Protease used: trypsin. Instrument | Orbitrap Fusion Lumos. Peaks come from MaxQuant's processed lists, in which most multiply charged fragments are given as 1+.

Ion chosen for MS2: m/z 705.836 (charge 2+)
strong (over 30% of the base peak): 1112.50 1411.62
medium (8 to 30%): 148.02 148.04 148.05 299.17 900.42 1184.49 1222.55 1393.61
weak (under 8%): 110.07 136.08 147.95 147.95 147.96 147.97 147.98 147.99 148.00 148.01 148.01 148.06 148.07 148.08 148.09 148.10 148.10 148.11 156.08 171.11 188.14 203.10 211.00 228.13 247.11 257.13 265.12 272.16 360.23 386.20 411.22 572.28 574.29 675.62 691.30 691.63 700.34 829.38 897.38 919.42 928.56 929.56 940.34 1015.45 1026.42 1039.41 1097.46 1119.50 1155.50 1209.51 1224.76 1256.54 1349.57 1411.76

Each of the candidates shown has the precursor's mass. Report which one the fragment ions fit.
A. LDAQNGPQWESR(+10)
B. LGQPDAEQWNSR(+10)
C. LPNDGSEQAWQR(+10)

Candidate B: LGQPDAEQWNSR(+10). Count of matched b and y ions: 1 for A, 10 for B and 0 for C.

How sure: 99%
Ion assignments: 171.11 = b2, 272.16 = y2, 299.17 = b3, 386.20 = y3, 572.28 = y4, 700.34 = y5, 829.38 = y6, 900.42 = y7, 1015.45 = y8, 1112.50 = y9, 1209.51 = b11-NH3, 1222.55 = y10-H2O